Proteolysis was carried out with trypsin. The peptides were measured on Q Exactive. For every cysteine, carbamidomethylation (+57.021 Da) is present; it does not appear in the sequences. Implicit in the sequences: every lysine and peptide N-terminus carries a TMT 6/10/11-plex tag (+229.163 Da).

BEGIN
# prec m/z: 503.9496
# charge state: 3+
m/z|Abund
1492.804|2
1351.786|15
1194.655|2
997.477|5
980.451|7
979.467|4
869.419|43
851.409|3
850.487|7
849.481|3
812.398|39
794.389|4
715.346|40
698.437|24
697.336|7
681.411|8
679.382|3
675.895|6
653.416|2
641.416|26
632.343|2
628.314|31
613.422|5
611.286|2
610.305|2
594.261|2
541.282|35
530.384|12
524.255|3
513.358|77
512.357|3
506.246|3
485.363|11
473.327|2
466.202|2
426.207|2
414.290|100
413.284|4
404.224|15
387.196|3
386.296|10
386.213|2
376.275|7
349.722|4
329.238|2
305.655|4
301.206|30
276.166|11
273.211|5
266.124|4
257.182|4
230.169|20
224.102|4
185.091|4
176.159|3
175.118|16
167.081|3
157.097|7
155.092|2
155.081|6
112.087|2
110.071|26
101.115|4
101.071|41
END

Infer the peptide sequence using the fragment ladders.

Precursor (3+) at m/z 503.9496: neutral mass 1508.827 Da.

We read the y series from the C-terminus, starting from water plus a proton (19.018):
y1 175.118: +156.100 = R
y2 276.166: +101.048 = T
y3 404.224: +128.058 = Q
y4 541.282: +137.058 = H
y5 628.314: +87.032 = S
y6 715.346: +87.032 = S
y7 812.398: +97.052 = P
y8 869.419: +57.021 = G
y9 997.477: +128.058 = Q
Delta (MH+ - last y): 512.36 = an unresolved gap

Take a proton (1.007) as the start and read the b series from the N-terminus:
b1 301.206: +300.199 = A with the terminal +229.16
b2 414.290: +113.084 = L/I
b3 513.358: +99.068 = V
b4 641.416: +128.058 = Q
b5 698.437: +57.021 = G

The spectrum matches ALVQGPSSHQTR, whose calculated mass is 1508.826 Da. These steps cannot tell L from I.

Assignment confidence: confident, 99%
Annotation:
immonium Q	101.071
immonium H	110.071
immonium R-NH3	112.087
internal GP	155.081
internal PS-CO	157.097
internal PS-H2O	167.081
y1	175.118
internal PS	185.091
cleaved tag	230.169
internal HQ	266.124
a1	273.211
y2	276.166
b1	301.206
y5-H2O^2	305.655
y3-H2O	386.213
a2	386.296
y3-NH3	387.196
y3	404.224
b2	414.290
y8-H2O^2	426.207
a3	485.363
b3	513.358
y4-NH3	524.255
y4	541.282
y5-H2O	610.305
y5-NH3	611.286
a4	613.422
y5	628.314
b4	641.416
b5-NH3	681.411
y6-H2O	697.336
b5	698.437
y6	715.346
y7-H2O	794.389
y7	812.398
y8-H2O	851.409
y8	869.419
y9-H2O	979.467
y9-NH3	980.451
y9	997.477